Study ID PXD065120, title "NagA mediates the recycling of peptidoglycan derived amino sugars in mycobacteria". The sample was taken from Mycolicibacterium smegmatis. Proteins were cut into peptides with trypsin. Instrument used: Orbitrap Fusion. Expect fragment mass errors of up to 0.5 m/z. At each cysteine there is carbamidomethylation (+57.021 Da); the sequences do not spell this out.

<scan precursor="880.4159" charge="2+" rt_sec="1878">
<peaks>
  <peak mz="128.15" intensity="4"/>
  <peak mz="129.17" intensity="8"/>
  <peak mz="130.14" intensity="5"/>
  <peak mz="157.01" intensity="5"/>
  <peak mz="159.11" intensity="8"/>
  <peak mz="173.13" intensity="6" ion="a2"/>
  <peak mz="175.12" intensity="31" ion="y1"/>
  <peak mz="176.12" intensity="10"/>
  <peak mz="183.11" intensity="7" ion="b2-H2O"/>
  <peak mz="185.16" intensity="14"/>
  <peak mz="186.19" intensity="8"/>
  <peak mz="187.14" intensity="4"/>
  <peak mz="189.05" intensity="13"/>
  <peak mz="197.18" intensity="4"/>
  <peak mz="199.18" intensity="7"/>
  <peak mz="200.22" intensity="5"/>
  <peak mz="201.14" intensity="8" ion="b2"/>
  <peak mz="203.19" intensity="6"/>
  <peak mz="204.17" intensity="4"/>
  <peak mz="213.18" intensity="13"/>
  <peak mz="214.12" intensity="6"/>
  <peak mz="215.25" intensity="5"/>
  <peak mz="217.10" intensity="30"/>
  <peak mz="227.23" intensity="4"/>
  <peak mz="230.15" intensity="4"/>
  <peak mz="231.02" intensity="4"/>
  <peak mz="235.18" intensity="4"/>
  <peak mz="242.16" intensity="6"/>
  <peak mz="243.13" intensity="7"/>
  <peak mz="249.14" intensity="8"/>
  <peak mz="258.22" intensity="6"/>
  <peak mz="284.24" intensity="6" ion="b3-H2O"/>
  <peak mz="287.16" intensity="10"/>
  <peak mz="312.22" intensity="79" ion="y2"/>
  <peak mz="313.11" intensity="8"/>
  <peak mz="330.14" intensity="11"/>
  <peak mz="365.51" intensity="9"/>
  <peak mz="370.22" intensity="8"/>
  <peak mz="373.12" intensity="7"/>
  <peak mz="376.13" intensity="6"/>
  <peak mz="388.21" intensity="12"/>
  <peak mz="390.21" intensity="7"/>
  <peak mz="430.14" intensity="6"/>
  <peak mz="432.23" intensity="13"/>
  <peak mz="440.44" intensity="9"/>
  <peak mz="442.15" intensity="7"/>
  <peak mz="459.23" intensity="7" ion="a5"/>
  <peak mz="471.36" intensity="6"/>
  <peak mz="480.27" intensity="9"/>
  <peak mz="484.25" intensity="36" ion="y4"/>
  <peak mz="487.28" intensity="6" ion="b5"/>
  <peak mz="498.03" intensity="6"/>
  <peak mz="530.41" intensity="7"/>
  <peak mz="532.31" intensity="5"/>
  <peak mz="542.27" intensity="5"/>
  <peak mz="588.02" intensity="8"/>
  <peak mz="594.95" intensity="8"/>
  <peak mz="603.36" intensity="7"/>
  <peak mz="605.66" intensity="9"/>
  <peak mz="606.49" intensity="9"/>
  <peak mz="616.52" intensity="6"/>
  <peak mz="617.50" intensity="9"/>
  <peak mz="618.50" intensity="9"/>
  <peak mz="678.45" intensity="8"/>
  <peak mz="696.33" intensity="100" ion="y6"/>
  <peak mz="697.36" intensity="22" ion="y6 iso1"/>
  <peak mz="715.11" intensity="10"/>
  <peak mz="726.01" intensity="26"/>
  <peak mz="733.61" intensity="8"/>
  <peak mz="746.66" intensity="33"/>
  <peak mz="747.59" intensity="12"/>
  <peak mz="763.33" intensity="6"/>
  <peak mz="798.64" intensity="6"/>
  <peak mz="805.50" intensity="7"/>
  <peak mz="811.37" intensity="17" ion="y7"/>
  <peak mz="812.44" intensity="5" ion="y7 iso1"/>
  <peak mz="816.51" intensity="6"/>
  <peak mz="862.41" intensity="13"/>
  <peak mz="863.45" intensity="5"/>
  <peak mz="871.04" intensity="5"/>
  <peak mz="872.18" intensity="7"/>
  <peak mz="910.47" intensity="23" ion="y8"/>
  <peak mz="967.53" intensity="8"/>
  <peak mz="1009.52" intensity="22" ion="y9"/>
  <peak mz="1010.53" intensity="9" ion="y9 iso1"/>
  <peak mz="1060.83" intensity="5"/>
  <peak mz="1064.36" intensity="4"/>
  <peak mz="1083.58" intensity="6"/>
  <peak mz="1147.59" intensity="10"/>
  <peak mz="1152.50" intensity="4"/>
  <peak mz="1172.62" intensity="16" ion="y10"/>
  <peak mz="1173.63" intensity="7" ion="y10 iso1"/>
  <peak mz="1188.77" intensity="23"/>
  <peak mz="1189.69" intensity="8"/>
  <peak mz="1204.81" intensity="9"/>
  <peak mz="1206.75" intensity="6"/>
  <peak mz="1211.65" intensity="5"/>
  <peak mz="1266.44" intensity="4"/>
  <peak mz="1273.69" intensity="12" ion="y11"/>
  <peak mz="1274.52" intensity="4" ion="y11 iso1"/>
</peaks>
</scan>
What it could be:
  VTTGQTYVVDPDGDHR	confident, 99%
Calculated mass: 1758.8173 Da
Precursor error: -0.0 ppm
Share of listed intensity explained: 39%
Source protein: Carbamoyl phosphate synthase small chain (carA, I7G8A7)
Position in protein: 172-187
Precursor neutral mass: 1758.817 Da